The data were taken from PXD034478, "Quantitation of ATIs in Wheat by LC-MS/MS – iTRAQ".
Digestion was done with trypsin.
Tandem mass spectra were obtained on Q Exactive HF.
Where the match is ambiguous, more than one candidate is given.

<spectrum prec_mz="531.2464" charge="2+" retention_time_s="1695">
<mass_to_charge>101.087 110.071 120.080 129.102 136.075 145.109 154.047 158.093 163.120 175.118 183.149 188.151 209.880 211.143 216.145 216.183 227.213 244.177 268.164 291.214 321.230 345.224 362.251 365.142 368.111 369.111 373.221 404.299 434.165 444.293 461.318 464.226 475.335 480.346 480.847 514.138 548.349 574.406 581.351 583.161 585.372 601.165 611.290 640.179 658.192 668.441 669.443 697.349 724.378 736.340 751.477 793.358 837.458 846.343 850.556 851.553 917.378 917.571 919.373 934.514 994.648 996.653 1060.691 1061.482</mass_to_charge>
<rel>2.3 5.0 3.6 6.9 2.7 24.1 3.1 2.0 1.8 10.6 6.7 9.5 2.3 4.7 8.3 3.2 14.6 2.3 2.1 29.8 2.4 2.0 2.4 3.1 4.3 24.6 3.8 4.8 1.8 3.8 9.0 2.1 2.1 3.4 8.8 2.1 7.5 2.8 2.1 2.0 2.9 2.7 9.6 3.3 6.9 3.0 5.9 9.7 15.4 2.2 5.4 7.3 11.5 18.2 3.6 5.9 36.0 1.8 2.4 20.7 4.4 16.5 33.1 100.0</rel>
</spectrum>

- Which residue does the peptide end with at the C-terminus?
  The residue is lysine (K).

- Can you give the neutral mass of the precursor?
  Multiplying (m/z − 1.00728) by 2 gives a neutral mass of 1060.478 Da.

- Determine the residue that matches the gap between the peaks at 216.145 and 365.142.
  Between the peaks lies a gap of 148.997, matching cysteine (C) with methylthio (MMTS) blocking, for which the residue mass is 148.997.

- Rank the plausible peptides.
    [iTRAQ4plex]-AC[Methylthio]C[Methylthio]SGIK[iTRAQ4plex] (prob. 99%)

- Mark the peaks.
  m/z 1061.48: precursor
m/z 291.21: y1
m/z 145.11: cleaved tag
m/z 846.34: y6
m/z 697.35: y5
m/z 188.15: a1
m/z 461.32: y3
m/z 216.15: b1
m/z 548.35: y4
m/z 658.19: b5
m/z 404.30: y2
m/z 444.29: y3-NH3
m/z 640.18: b5-H2O
m/z 365.14: b2
m/z 601.17: b4
m/z 514.14: b3
m/z 583.16: b4-H2O

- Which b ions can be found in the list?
  b1, b2, b3, b4 and b5.

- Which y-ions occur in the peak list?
  y1, y2, y3, y4, y5 and y6.